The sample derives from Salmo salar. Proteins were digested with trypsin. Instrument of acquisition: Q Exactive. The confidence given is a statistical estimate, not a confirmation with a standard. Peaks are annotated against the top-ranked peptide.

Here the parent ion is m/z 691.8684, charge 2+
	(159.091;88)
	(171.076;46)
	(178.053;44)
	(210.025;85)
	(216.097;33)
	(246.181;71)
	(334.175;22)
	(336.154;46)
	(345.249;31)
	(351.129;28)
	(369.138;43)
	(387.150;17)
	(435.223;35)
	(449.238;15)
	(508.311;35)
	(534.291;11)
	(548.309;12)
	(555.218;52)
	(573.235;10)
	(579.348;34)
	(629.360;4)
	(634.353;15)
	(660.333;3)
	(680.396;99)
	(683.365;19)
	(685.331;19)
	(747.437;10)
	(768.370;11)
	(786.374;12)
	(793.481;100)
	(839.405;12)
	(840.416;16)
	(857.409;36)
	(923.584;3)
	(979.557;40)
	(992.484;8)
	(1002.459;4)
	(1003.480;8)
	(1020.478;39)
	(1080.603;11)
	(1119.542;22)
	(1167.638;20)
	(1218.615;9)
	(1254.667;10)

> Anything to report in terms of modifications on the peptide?
None to report.

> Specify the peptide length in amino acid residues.
Number of residues: 12.

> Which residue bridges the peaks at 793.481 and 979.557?
Here the gap is 186.076, a match for tryptophan (W) with its residue mass of 186.079.

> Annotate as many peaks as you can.
| m/z | ion |
|---|---|
| 246.18 | y2 +VK |
| 345.25 | y3 +V |
| 508.31 | y4 +Y |
| 579.35 | y5 +A |
| 680.40 | y6 +T |
| 793.48 | y7 +L |
| 979.56 | y8 +W |
| 1080.60 | y9 +T |
| 1167.64 | y10 +S |
| 1254.67 | y11 +S |
| 216.10 | b2 +QS |
| 387.15 | b4-NH3 |
| 685.33 | b6-H2O |
| 786.37 | b7-H2O |
| 857.41 | b8-H2O |
| 1020.48 | b9-H2O |
| 1119.54 | b10-H2O |
| 1218.62 | b11-H2O |
| 334.18 | int(AYV) |
| 336.15 | int(TAY) |
| 435.22 | int(TAYV) |
| 449.24 | int(LTAY) |
| 159.09 | imm. W |

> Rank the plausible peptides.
{"QSSTWLTAYVVK": 0.99}